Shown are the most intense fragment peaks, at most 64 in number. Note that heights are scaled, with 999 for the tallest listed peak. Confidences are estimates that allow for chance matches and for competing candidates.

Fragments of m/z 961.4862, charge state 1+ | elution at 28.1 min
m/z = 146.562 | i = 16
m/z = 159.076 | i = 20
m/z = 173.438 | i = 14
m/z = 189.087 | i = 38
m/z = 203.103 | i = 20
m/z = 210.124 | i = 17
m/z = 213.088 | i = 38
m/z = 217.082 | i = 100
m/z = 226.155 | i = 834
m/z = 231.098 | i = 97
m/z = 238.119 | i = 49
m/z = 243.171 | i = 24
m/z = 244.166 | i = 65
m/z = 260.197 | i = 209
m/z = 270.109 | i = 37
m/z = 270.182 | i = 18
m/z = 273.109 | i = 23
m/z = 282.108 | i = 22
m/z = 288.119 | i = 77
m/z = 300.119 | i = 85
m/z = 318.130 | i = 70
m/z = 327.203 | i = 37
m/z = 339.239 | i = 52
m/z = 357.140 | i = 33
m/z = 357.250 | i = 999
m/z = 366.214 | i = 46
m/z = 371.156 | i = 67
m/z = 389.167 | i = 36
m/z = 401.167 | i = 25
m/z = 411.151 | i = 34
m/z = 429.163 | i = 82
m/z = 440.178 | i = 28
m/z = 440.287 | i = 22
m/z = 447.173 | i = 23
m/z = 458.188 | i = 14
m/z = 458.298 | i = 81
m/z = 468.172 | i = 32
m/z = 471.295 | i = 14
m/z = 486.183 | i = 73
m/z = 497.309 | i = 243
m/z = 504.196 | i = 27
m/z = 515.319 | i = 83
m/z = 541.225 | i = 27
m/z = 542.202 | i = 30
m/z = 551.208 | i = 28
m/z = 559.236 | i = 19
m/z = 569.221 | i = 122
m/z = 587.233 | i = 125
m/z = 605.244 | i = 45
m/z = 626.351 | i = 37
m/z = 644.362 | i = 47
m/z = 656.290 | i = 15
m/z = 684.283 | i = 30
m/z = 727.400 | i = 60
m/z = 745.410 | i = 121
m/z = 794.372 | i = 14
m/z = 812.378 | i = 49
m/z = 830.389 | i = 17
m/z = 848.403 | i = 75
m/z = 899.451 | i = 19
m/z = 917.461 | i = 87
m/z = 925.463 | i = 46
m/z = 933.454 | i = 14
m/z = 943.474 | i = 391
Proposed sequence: SETEGTPKL (confident, 99%)
PTMs: none; Elemental formula: C40H68N10O17; Monoisotopic mass: 960.4764 Da; Error: +2.6 ppm; Intensity explained: 79%; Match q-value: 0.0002; Species: Homo sapiens; Neutral mass: 960.479 Da; Residues whose order the peaks leave open: S1-E2
Annotation: 159.076 = int(GT), 189.087 = a2, 203.103 = int(ET-CO), 213.088 = int(ET-H2O), 217.082 = b2, 226.155 = int(PK), 231.098 = int(ET), 260.197 = y2, 270.109 = int(TEG-H2O), 288.119 = int(TEG), 318.130 = b3, 327.203 = int(TPK), 339.239 = y3-H2O, 357.250 = y3, 389.167 = int(TEGT), 429.163 = b4-H2O, 440.287 = y4-H2O, 447.173 = b4, 458.298 = y4, 486.183 = b5-H2O, 497.309 = y5-H2O, 504.196 = b5, 515.319 = y5, 587.233 = b6-H2O, 605.244 = b6, 626.351 = y6-H2O, 644.362 = y6, 684.283 = b7-H2O, 727.400 = y7-H2O, 745.410 = y7, 812.378 = b8-H2O, 830.389 = b8, 943.474 = p-H2O

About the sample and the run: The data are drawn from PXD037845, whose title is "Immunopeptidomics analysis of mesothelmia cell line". The biological source of the sample is Homo sapiens. Keep in mind that nobody digested this sample with a protease before measuring it. The instrument in this experiment was Orbitrap Fusion.